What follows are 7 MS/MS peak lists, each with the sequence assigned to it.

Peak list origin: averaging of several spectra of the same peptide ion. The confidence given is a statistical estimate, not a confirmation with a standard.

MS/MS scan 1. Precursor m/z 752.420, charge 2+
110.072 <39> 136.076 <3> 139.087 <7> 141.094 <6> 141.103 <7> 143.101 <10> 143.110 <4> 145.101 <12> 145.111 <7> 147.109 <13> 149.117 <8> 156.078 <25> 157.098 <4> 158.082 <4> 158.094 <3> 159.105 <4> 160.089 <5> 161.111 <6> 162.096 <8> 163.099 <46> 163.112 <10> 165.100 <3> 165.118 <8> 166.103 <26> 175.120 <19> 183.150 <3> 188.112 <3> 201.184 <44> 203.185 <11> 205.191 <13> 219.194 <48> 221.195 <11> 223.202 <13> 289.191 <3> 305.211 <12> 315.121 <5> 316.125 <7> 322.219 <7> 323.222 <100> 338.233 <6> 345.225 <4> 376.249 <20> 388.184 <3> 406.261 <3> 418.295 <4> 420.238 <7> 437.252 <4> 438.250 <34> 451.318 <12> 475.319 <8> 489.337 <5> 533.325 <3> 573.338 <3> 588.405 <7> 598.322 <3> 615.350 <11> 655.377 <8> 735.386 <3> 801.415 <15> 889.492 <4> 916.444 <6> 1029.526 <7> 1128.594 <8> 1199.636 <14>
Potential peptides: {"(itraq8)-AVIDGEPITER": "good, 90%"}
Fragment annotation:
110.072 <39> [unassigned] 136.076 <3> [unassigned] 139.087 <7> [unassigned] 141.094 <6> [unassigned] 141.103 <7> [unassigned] 143.101 <10> [unassigned] 143.110 <4> [unassigned] 145.101 <12> [unassigned] 145.111 <7> [unassigned] 147.109 <13> [unassigned] 149.117 <8> [unassigned] 156.078 <25> [unassigned] 157.098 <4> [unassigned] 158.082 <4> [unassigned] 158.094 <3> [y1-NH3] 159.105 <4> [unassigned] 160.089 <5> [unassigned] 161.111 <6> [unassigned] 162.096 <8> [unassigned] 163.099 <46> [unassigned] 163.112 <10> [unassigned] 165.100 <3> [unassigned] 165.118 <8> [unassigned] 166.103 <26> [unassigned] 175.120 <19> [y1] 183.150 <3> [unassigned] 188.112 <3> [unassigned] 201.184 <44> [unassigned] 203.185 <11> [unassigned] 205.191 <13> [unassigned] 219.194 <48> [unassigned] 221.195 <11> [unassigned] 223.202 <13> [unassigned] 289.191 <3> [unassigned] 305.211 <12> [whole tag] 315.121 <5> [unassigned] 316.125 <7> [unassigned] 322.219 <7> [unassigned] 323.222 <100> [unassigned] 338.233 <6> [unassigned] 345.225 <4> [unassigned] 376.249 <20> [b1] 388.184 <3> [y3-NH3] 406.261 <3> [unassigned] 418.295 <4> [unassigned] 420.238 <7> [unassigned] 437.252 <4> [unassigned] 438.250 <34> [unassigned] 451.318 <12> [unassigned] 475.319 <8> [b2] 489.337 <5> [unassigned] 533.325 <3> [unassigned] 573.338 <3> [unassigned] 588.405 <7> [b3] 598.322 <3> [y5-NH3] 615.350 <11> [y5] 655.377 <8> [unassigned] 735.386 <3> [unassigned] 801.415 <15> [y7] 889.492 <4> [b6] 916.444 <6> [y8] 1029.526 <7> [y9] 1128.594 <8> [y10] 1199.636 <14> [unassigned]

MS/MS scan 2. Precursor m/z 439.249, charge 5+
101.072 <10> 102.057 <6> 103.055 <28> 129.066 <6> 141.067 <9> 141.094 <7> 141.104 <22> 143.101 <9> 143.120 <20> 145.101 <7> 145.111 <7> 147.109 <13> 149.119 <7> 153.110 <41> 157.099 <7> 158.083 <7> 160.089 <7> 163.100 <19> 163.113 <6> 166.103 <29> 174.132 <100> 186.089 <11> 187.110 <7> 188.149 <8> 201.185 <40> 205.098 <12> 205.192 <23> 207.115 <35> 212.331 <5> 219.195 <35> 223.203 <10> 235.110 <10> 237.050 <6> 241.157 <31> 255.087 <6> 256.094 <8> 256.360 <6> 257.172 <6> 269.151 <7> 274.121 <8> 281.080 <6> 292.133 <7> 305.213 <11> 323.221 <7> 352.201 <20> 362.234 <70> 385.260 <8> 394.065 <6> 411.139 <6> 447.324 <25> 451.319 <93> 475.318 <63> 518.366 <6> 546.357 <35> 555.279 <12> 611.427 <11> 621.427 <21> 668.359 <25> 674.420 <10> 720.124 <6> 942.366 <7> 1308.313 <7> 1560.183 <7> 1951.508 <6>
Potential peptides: {"(itraq8)-GLAQGTDVSFGSFGLK(itraq8)": "good, 90%"}
Fragment annotation:
101.072 <10> [imm(Q)] 102.057 <6> [unassigned] 103.055 <28> [unassigned] 129.066 <6> [unassigned] 141.067 <9> [unassigned] 141.094 <7> [unassigned] 141.104 <22> [unassigned] 143.101 <9> [unassigned] 143.120 <20> [unassigned] 145.101 <7> [unassigned] 145.111 <7> [unassigned] 147.109 <13> [unassigned] 149.119 <7> [unassigned] 153.110 <41> [unassigned] 157.099 <7> [unassigned] 158.083 <7> [unassigned] 160.089 <7> [unassigned] 163.100 <19> [unassigned] 163.113 <6> [unassigned] 166.103 <29> [unassigned] 174.132 <100> [unassigned] 186.089 <11> [unassigned] 187.110 <7> [unassigned] 188.149 <8> [unassigned] 201.185 <40> [unassigned] 205.098 <12> [unassigned] 205.192 <23> [unassigned] 207.115 <35> [unassigned] 212.331 <5> [unassigned] 219.195 <35> [unassigned] 223.203 <10> [unassigned] 235.110 <10> [unassigned] 237.050 <6> [unassigned] 241.157 <31> [unassigned] 255.087 <6> [unassigned] 256.094 <8> [unassigned] 256.360 <6> [unassigned] 257.172 <6> [unassigned] 269.151 <7> [unassigned] 274.121 <8> [SFG-H2O internal] 281.080 <6> [unassigned] 292.133 <7> [SFG internal] 305.213 <11> [whole tag] 323.221 <7> [unassigned] 352.201 <20> [unassigned] 362.234 <70> [b1] 385.260 <8> [unassigned] 394.065 <6> [unassigned] 411.139 <6> [unassigned] 447.324 <25> [a2] 451.319 <93> [y1] 475.318 <63> [b2] 518.366 <6> [a3] 546.357 <35> [b3] 555.279 <12> [unassigned] 611.427 <11> [unassigned] 621.427 <21> [y3] 668.359 <25> [unassigned] 674.420 <10> [b4] 720.124 <6> [unassigned] 942.366 <7> [unassigned] 1308.313 <7> [unassigned] 1560.183 <7> [unassigned] 1951.508 <6> [unassigned]

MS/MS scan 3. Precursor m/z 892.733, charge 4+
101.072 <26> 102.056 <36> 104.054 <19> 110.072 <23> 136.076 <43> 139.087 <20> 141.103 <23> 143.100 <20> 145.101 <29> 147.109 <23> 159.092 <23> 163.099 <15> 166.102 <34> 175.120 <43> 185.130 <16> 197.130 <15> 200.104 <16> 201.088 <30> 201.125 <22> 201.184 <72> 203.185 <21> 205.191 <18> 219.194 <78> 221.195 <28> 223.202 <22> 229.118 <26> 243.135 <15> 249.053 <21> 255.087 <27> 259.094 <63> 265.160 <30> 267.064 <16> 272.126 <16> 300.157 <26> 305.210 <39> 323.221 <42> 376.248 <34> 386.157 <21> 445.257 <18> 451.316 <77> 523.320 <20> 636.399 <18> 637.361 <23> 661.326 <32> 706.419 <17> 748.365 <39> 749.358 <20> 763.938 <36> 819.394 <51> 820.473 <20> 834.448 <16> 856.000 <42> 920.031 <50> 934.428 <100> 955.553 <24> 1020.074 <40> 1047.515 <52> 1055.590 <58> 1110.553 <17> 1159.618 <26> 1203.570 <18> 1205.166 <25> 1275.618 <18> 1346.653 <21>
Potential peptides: {"(itraq8)-AFLNDK(itraq8)LDLAQAEAIADLIDASSEQAAR": "good, 90%"}
Fragment annotation:
101.072 <26> [imm(Q)] 102.056 <36> [imm(E)] 104.054 <19> [unassigned] 110.072 <23> [unassigned] 136.076 <43> [unassigned] 139.087 <20> [unassigned] 141.103 <23> [unassigned] 143.100 <20> [unassigned] 145.101 <29> [unassigned] 147.109 <23> [unassigned] 159.092 <23> [unassigned] 163.099 <15> [unassigned] 166.102 <34> [unassigned] 175.120 <43> [y1] 185.130 <16> [unassigned] 197.130 <15> [unassigned] 200.104 <16> [unassigned] 201.088 <30> [unassigned] 201.125 <22> [unassigned] 201.184 <72> [unassigned] 203.185 <21> [unassigned] 205.191 <18> [unassigned] 219.194 <78> [unassigned] 221.195 <28> [unassigned] 223.202 <22> [unassigned] 229.118 <26> [unassigned] 243.135 <15> [unassigned] 249.053 <21> [unassigned] 255.087 <27> [unassigned] 259.094 <63> [unassigned] 265.160 <30> [unassigned] 267.064 <16> [unassigned] 272.126 <16> [AEA internal] 300.157 <26> [DLA internal] 305.210 <39> [whole tag] 323.221 <42> [unassigned] 376.248 <34> [b1] 386.157 <21> [unassigned] 445.257 <18> [y4] 451.316 <77> [unassigned] 523.320 <20> [b2] 636.399 <18> [b3] 637.361 <23> [unassigned] 661.326 <32> [y6] 706.419 <17> [unassigned] 748.365 <39> [y7] 749.358 <20> [y7 13C] 763.938 <36> [unassigned] 819.394 <51> [y8] 820.473 <20> [unassigned] 834.448 <16> [unassigned] 856.000 <42> [unassigned] 920.031 <50> [unassigned] 934.428 <100> [y9] 955.553 <24> [unassigned] 1020.074 <40> [unassigned] 1047.515 <52> [y10] 1055.590 <58> [unassigned] 1110.553 <17> [unassigned] 1159.618 <26> [unassigned] 1203.570 <18> [unassigned] 1205.166 <25> [unassigned] 1275.618 <18> [y12] 1346.653 <21> [y13]

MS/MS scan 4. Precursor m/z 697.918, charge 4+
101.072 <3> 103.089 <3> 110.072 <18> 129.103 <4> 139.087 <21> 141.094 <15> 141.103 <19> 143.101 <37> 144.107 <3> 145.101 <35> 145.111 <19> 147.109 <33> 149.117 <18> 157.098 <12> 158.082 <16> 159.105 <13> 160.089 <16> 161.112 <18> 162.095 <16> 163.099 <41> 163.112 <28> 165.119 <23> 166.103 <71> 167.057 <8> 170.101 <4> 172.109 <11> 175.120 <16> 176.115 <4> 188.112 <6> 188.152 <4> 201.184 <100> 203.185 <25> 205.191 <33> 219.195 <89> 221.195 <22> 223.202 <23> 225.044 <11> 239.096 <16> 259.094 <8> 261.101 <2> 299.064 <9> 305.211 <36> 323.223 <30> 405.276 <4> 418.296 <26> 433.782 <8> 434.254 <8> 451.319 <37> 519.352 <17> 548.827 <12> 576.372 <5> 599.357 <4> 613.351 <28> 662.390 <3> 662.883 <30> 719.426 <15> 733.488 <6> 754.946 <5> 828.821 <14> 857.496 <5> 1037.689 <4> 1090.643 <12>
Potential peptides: {"(itraq8)-EK(itraq8)TEEVIAENPGK(itraq8)K(itraq8)": "good, 90%"}
Fragment annotation:
101.072 <3> [unassigned] 103.089 <3> [unassigned] 110.072 <18> [unassigned] 129.103 <4> [unassigned] 139.087 <21> [unassigned] 141.094 <15> [unassigned] 141.103 <19> [unassigned] 143.101 <37> [unassigned] 144.107 <3> [unassigned] 145.101 <35> [unassigned] 145.111 <19> [unassigned] 147.109 <33> [unassigned] 149.117 <18> [unassigned] 157.098 <12> [unassigned] 158.082 <16> [unassigned] 159.105 <13> [unassigned] 160.089 <16> [unassigned] 161.112 <18> [unassigned] 162.095 <16> [unassigned] 163.099 <41> [unassigned] 163.112 <28> [unassigned] 165.119 <23> [unassigned] 166.103 <71> [unassigned] 167.057 <8> [unassigned] 170.101 <4> [unassigned] 172.109 <11> [unassigned] 175.120 <16> [unassigned] 176.115 <4> [unassigned] 188.112 <6> [unassigned] 188.152 <4> [unassigned] 201.184 <100> [unassigned] 203.185 <25> [unassigned] 205.191 <33> [unassigned] 219.195 <89> [unassigned] 221.195 <22> [unassigned] 223.202 <23> [unassigned] 225.044 <11> [unassigned] 239.096 <16> [unassigned] 259.094 <8> [unassigned] 261.101 <2> [unassigned] 299.064 <9> [unassigned] 305.211 <36> [whole tag] 323.223 <30> [unassigned] 405.276 <4> [unassigned] 418.296 <26> [unassigned] 433.782 <8> [b2^2+] 434.254 <8> [b1] 451.319 <37> [y1] 519.352 <17> [y4^2+] 548.827 <12> [b4^2+] 576.372 <5> [y5^2+] 599.357 <4> [unassigned] 613.351 <28> [b5^2+] 662.390 <3> [unassigned] 662.883 <30> [b6^2+] 719.426 <15> [b7^2+] 733.488 <6> [unassigned] 754.946 <5> [b8^2+] 828.821 <14> [unassigned] 857.496 <5> [unassigned] 1037.689 <4> [y4] 1090.643 <12> [unassigned]

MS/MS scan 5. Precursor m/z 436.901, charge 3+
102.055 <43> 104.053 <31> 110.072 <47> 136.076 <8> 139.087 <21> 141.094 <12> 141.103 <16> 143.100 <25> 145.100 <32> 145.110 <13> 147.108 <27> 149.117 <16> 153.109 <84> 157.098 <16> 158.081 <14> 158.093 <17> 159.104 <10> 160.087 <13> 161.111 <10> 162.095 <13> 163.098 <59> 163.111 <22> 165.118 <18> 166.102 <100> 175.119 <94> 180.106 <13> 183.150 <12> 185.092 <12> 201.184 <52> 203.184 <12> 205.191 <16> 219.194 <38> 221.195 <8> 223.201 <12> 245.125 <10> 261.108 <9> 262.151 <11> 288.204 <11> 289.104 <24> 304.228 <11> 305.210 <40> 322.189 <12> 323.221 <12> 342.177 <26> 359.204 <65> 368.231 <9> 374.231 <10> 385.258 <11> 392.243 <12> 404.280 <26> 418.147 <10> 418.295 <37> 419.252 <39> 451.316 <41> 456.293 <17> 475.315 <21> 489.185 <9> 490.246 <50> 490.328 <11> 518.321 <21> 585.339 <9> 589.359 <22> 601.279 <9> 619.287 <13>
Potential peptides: {"(itraq8)-IGNTEMPSR": "firm, 99%"}
Fragment annotation:
102.055 <43> [imm(E)] 104.053 <31> [imm(M)] 110.072 <47> [unassigned] 136.076 <8> [unassigned] 139.087 <21> [unassigned] 141.094 <12> [unassigned] 141.103 <16> [unassigned] 143.100 <25> [unassigned] 145.100 <32> [unassigned] 145.110 <13> [unassigned] 147.108 <27> [unassigned] 149.117 <16> [unassigned] 153.109 <84> [unassigned] 157.098 <16> [unassigned] 158.081 <14> [unassigned] 158.093 <17> [y1-NH3] 159.104 <10> [unassigned] 160.087 <13> [unassigned] 161.111 <10> [unassigned] 162.095 <13> [unassigned] 163.098 <59> [unassigned] 163.111 <22> [unassigned] 165.118 <18> [unassigned] 166.102 <100> [unassigned] 175.119 <94> [y1] 180.106 <13> [y3^2+] 183.150 <12> [unassigned] 185.092 <12> [unassigned] 201.184 <52> [unassigned] 203.184 <12> [unassigned] 205.191 <16> [unassigned] 219.194 <38> [unassigned] 221.195 <8> [unassigned] 223.201 <12> [unassigned] 245.125 <10> [y2-NH3] 261.108 <9> [unassigned] 262.151 <11> [y2] 288.204 <11> [unassigned] 289.104 <24> [unassigned] 304.228 <11> [unassigned] 305.210 <40> [whole tag] 322.189 <12> [unassigned] 323.221 <12> [unassigned] 342.177 <26> [y3-NH3] 359.204 <65> [y3] 368.231 <9> [unassigned] 374.231 <10> [unassigned] 385.258 <11> [unassigned] 392.243 <12> [unassigned] 404.280 <26> [unassigned] 418.147 <10> [unassigned] 418.295 <37> [b1] 419.252 <39> [unassigned] 451.316 <41> [unassigned] 456.293 <17> [unassigned] 475.315 <21> [b2] 489.185 <9> [unassigned] 490.246 <50> [y4] 490.328 <11> [unassigned] 518.321 <21> [unassigned] 585.339 <9> [unassigned] 589.359 <22> [b3] 601.279 <9> [y5-H2O] 619.287 <13> [y5]

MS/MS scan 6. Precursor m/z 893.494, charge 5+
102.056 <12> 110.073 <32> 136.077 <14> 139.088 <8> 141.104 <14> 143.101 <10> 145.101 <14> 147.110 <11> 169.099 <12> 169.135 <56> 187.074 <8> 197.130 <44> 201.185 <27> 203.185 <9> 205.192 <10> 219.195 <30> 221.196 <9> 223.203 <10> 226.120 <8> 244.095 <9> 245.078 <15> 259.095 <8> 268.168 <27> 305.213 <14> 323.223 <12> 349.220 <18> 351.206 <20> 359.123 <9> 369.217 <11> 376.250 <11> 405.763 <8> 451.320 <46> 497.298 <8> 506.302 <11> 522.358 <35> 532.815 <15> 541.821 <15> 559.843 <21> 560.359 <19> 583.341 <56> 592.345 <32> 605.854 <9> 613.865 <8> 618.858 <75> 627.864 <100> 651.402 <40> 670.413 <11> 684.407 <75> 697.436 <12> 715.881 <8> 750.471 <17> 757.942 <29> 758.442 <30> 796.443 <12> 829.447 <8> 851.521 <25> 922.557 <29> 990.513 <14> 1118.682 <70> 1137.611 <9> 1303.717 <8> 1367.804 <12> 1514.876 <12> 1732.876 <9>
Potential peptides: {"(itraq8)-AIAHLGGSATAIFPAGGATGEHLVSLLADENVPVATVEAK(itraq8)": "good, 90%"}
Fragment annotation:
102.056 <12> [imm(E)] 110.073 <32> [imm(H)] 136.077 <14> [unassigned] 139.088 <8> [unassigned] 141.104 <14> [PA-CO internal] 143.101 <10> [unassigned] 145.101 <14> [unassigned] 147.110 <11> [unassigned] 169.099 <12> [PA internal] 169.135 <56> [VP-CO internal] 187.074 <8> [GE internal] 197.130 <44> [VP internal] 201.185 <27> [unassigned] 203.185 <9> [unassigned] 205.192 <10> [unassigned] 219.195 <30> [unassigned] 221.196 <9> [unassigned] 223.203 <10> [unassigned] 226.120 <8> [PAG internal] 244.095 <9> [EN internal] 245.078 <15> [DE internal] 259.095 <8> [unassigned] 268.168 <27> [PVA internal] 305.213 <14> [whole tag] 323.223 <12> [unassigned] 349.220 <18> [b4^2+] 351.206 <20> [unassigned] 359.123 <9> [DEN internal] 369.217 <11> [PVAT internal] 376.250 <11> [b1] 405.763 <8> [b5^2+] 451.320 <46> [y1] 497.298 <8> [b8-H2O^2+] 506.302 <11> [b8^2+] 522.358 <35> [y2] 532.815 <15> [b9-H2O^2+] 541.821 <15> [b9^2+] 559.843 <21> [y8^2+] 560.359 <19> [unassigned] 583.341 <56> [b10-H2O^2+] 592.345 <32> [b10^2+] 605.854 <9> [unassigned] 613.865 <8> [unassigned] 618.858 <75> [b11-H2O^2+] 627.864 <100> [b11^2+] 651.402 <40> [y3] 670.413 <11> [unassigned] 684.407 <75> [b12^2+] 697.436 <12> [b4] 715.881 <8> [unassigned] 750.471 <17> [y4] 757.942 <29> [b13^2+] 758.442 <30> [b13^2+ 13C] 796.443 <12> [unassigned] 829.447 <8> [unassigned] 851.521 <25> [y5] 922.557 <29> [y6] 990.513 <14> [unassigned] 1118.682 <70> [y8] 1137.611 <9> [b22-H2O^2+] 1303.717 <8> [unassigned] 1367.804 <12> [b12] 1514.876 <12> [b13] 1732.876 <9> [unassigned]

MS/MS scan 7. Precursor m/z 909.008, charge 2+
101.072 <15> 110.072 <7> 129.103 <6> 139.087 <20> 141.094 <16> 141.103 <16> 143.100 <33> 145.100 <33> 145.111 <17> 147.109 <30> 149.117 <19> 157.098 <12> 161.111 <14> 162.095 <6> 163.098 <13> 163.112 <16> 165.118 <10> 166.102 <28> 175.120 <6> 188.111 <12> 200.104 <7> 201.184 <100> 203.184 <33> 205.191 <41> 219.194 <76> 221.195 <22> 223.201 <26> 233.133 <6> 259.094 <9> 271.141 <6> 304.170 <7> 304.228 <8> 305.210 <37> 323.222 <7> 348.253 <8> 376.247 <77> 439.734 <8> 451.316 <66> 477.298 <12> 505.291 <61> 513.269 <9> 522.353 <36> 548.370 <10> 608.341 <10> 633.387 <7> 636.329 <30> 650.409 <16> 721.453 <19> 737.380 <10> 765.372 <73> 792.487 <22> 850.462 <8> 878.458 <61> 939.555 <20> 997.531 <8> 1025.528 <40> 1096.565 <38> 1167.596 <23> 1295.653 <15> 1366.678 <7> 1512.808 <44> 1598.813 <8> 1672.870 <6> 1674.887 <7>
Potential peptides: {"(itraq8)-AEMELFAAQAK(itraq8)": "firm, 99%"}
Fragment annotation:
101.072 <15> [imm(Q)] 110.072 <7> [unassigned] 129.103 <6> [unassigned] 139.087 <20> [unassigned] 141.094 <16> [unassigned] 141.103 <16> [unassigned] 143.100 <33> [unassigned] 145.100 <33> [unassigned] 145.111 <17> [unassigned] 147.109 <30> [unassigned] 149.117 <19> [unassigned] 157.098 <12> [unassigned] 161.111 <14> [unassigned] 162.095 <6> [unassigned] 163.098 <13> [unassigned] 163.112 <16> [unassigned] 165.118 <10> [unassigned] 166.102 <28> [unassigned] 175.120 <6> [unassigned] 188.111 <12> [unassigned] 200.104 <7> [AQ internal] 201.184 <100> [unassigned] 203.184 <33> [unassigned] 205.191 <41> [unassigned] 219.194 <76> [unassigned] 221.195 <22> [unassigned] 223.201 <26> [unassigned] 233.133 <6> [unassigned] 259.094 <9> [unassigned] 271.141 <6> [AAQ internal] 304.170 <7> [unassigned] 304.228 <8> [unassigned] 305.210 <37> [whole tag] 323.222 <7> [unassigned] 348.253 <8> [a1] 376.247 <77> [b1] 439.734 <8> [unassigned] 451.316 <66> [y1] 477.298 <12> [a2] 505.291 <61> [b2] 513.269 <9> [unassigned] 522.353 <36> [y2] 548.370 <10> [unassigned] 608.341 <10> [a3] 633.387 <7> [y3-NH3] 636.329 <30> [b3] 650.409 <16> [y3] 721.453 <19> [y4] 737.380 <10> [a4] 765.372 <73> [b4] 792.487 <22> [y5] 850.462 <8> [a5] 878.458 <61> [b5] 939.555 <20> [y6] 997.531 <8> [a6] 1025.528 <40> [b6] 1096.565 <38> [b7] 1167.596 <23> [b8] 1295.653 <15> [b9] 1366.678 <7> [b10] 1512.808 <44> [unassigned] 1598.813 <8> [unassigned] 1672.870 <6> [unassigned] 1674.887 <7> [unassigned]

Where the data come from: Taxon: Escherichia coli. Peptide fragmentation: HCD.